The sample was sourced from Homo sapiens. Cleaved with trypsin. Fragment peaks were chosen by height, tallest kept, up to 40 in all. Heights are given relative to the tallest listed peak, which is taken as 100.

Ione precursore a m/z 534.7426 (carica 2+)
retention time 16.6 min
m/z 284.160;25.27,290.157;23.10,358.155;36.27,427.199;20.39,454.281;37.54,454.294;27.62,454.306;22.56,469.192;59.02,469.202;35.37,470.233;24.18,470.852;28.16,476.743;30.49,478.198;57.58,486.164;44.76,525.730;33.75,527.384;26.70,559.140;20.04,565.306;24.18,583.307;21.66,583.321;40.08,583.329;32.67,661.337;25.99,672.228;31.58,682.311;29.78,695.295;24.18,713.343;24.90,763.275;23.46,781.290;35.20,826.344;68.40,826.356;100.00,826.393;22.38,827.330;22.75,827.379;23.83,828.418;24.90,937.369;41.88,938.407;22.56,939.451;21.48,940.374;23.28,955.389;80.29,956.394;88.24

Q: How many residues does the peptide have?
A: The peptide is 8 residues long.

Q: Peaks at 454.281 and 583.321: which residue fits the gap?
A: Between the peaks lies a gap of 129.040, matching glutamate (E), for which the residue mass is 129.043.

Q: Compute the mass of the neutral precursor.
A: First m/z − 1.00728, then × 2: 1067.471 Da.

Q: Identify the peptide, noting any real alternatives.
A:
  LEY(+79.97)EGLHK 0.99

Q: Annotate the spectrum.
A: y7 isotope = 956.394; y7 = 955.389; y6 = 826.344; y7-H2O²⁺ = 469.192; y7²⁺ = 478.198; b3 = 486.164; y7-H2O = 937.369; y5 = 583.321; y4 = 454.281; parent-H2O²⁺ = 525.730; b5 = 672.228; y5-H2O = 565.306; int(EY(+79.97)EG) = 559.140

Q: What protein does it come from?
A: E3 ubiquitin-protein ligase MYCBP2 (MYCBP2, O75592), residues 4509 to 4516.

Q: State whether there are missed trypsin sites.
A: No missed cleavages.